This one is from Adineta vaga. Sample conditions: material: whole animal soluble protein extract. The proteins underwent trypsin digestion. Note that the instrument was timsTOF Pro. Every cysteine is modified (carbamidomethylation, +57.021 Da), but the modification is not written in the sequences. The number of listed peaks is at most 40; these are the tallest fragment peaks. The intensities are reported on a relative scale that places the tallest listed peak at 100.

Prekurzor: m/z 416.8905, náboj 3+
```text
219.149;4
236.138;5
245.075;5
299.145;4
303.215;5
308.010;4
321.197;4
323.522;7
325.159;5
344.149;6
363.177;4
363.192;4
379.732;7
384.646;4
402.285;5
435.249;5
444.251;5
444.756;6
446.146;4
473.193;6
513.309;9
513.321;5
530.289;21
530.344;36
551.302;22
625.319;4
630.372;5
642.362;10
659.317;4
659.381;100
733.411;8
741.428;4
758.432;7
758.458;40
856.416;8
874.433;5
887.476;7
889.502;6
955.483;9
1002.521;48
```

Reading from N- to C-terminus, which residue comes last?
Residue: lysine (K).

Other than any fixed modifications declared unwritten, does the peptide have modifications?
No.

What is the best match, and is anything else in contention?
1) FVDEVEQVRK - confident, 99%

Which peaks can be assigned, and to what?
219.15,a2
303.22,y2
321.20,y5-H2O^2+
344.15,internal VDE
379.73,y6^2+
402.29,y3
435.25,y7-H2O^2+
444.25,y7^2+
444.76,y7^2+ iso1
473.19,internal DEVE
513.32,y4-NH3
530.34,y4
551.30,y9^2+
642.36,y5-NH3
659.38,y5
741.43,y6-NH3
758.46,y6
1002.52,y8

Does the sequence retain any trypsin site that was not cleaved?
1, on the C-terminal side of R9.

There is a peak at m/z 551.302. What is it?
Identity of m/z 551.302: y9^2+ - the last 9 residues (VDEVEQVRK), charge 2+.

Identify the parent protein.
AB hydrolase-1 domain-containing protein (EDS130_LOCUS40905, A0A815R9A3, Adineta ricciae), residues 1963 to 1972; the same sequence is also encoded elsewhere (other genes: 7).